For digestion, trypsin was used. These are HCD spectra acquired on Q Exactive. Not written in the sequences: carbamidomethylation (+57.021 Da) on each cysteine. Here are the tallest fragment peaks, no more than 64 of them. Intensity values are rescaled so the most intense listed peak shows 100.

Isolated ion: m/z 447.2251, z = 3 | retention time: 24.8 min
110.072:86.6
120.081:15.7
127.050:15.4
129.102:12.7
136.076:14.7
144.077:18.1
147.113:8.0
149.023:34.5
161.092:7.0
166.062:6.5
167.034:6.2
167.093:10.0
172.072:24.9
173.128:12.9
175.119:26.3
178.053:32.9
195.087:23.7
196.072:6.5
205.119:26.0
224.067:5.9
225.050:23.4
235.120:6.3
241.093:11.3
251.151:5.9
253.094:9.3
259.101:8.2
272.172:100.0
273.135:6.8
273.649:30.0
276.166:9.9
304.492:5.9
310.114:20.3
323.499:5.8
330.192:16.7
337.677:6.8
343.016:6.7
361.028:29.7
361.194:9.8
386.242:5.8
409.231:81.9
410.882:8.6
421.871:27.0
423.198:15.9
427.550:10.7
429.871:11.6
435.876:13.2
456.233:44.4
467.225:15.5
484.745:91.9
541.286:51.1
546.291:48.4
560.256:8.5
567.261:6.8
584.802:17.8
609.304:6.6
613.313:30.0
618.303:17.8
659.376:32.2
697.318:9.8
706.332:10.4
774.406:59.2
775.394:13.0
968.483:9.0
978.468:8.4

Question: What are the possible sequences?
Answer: NGSLGHDIHHPR, probability 99%

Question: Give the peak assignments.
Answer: imm H = 110.072 | a2 = 144.077 | int GH-CO = 167.093 | b2 = 172.072 | y1 = 175.119 | int GH = 195.087 | y3(2+) = 205.119 | int HP = 235.120 | b3-H2O = 241.093 | int IH = 251.151 | int HD = 253.094 | b3 = 259.101 | y2 = 272.172 | y4(2+) = 273.649 | int GHD = 310.114 | y5(2+) = 330.192 | y9(3+) = 361.194 | y3 = 409.231 | int LGHD = 423.198 | y7(2+) = 456.233 | y8(2+) = 484.745 | y9(2+) = 541.286 | y4 = 546.291 | y10(2+) = 584.802 | y11(2+) = 613.313 | y5 = 659.376 | y6 = 774.406 | y8 = 968.483